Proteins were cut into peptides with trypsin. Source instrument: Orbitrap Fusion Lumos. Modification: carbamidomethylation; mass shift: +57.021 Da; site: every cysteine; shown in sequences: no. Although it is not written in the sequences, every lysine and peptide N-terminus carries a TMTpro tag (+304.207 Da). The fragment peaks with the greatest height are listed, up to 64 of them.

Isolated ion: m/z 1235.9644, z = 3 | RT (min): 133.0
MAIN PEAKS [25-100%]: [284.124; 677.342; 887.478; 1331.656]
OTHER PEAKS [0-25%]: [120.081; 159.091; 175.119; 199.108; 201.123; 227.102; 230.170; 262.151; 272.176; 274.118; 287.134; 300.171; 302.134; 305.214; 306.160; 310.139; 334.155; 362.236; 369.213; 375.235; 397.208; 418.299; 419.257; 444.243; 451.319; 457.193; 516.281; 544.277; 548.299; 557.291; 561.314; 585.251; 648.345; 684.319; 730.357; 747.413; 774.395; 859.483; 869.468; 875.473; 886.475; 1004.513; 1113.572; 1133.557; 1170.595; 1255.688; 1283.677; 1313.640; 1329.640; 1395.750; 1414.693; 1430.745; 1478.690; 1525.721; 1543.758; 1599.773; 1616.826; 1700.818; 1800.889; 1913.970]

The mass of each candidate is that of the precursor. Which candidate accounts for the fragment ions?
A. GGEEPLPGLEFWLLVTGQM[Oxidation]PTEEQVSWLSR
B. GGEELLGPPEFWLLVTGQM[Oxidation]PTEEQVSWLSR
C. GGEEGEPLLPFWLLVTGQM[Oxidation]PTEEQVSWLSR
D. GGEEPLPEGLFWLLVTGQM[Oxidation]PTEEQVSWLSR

Option: D; peptide: GGEEPLPEGLFWLLVTGQM[Oxidation]PTEEQVSWLSR.

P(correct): 0.99
Ions assigned:
175.12 y1
262.15 y2
375.24 y3
561.31 y4
648.35 y5
747.41 y6
875.47 y7
1004.51 y8
1133.56 y9
1331.66 y11
1478.69 y12
362.24 b1
419.26 b2
548.30 b3
677.34 b4
774.40 b5
887.48 b6
1113.57 b8
1170.60 b9
1283.68 b10
1430.75 b11
1616.83 b12
1313.64 y11-H2O
1414.69 y12-CH4SO
1599.77 y14-CH4SO
1700.82 y15-CH4SO
869.47 b6-H2O
859.48 a6
1255.69 a10
199.11 PT internal
201.12 VT internal
227.10 EP internal
272.18 WL-CO internal
274.12 SW internal
284.12 PEG internal
287.13 TGQ internal
300.17 WL internal
306.16 FW-CO internal
334.16 FW internal
397.21 LPEG internal
457.19 PTEE internal
544.28 PEGLF internal
585.25 PTEEQ internal
684.32 PTEEQV internal
730.36 PEGLFW internal
120.08 imm. F
159.09 imm. W
305.21 cleaved tag